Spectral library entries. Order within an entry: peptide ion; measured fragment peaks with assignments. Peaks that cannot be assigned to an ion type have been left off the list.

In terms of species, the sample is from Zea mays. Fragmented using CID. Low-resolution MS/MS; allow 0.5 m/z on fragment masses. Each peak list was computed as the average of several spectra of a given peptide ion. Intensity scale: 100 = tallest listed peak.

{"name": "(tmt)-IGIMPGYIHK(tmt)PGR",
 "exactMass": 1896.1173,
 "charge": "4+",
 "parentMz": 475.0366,
 "mz": [329.32, 344.01, 412.46, 418.86, 513.37, 514.40, 523.94, 550.46, 579.05, 627.64, 644.46, 645.52],
 "intensity": [5, 3, 16, 74, 27, 7, 5, 6, 18, 100, 21, 6],
 "ion": ["y3", "y4²⁺", "y5²⁺", "y9³⁺", "b3", "b3 13C", "b10³⁺", "y7²⁺", "y8²⁺", "y9²⁺", "b4", "b4 13C"]}
Chance of being right: 99%

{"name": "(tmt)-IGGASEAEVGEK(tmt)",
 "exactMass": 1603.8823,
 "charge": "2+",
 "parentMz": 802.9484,
 "mz": [315.36, 343.34, 376.39, 400.31, 457.17, 500.40, 505.50, 528.33, 529.38, 562.33, 563.52, 587.49, 615.31, 661.48, 662.59, 716.40, 726.48, 744.49, 745.43, 815.45, 861.59, 862.65, 916.54, 944.48, 945.48, 990.64, 1015.59, 1043.47, 1044.66, 1059.61, 1077.58, 1078.74, 1100.61, 1205.63, 1229.57, 1230.69, 1244.74, 1262.69, 1263.79],
 "intensity": [19, 28, 69, 21, 26, 21, 13, 44, 12, 91, 9, 10, 36, 93, 13, 27, 15, 84, 18, 32, 62, 21, 20, 100, 32, 14, 10, 58, 13, 9, 41, 17, 13, 14, 45, 12, 10, 66, 26],
 "ion": ["a1", "b1", "y1", "b2", "b3", "a4", "y2", "b4", "b4 13C", "y3", "y3 13C", "a5", "b5", "y4", "y4 13C", "a6", "b6-H2O", "b6", "b6 13C", "b7", "y6", "y6 13C", "a8", "b8", "b8 13C", "y7", "a9", "b9", "b9 13C", "y8-H2O", "y8", "y8 13C", "b10", "y10", "b11", "b11 13C", "y11-H2O", "y11", "y11 13C"]}
Chance of being right: 99%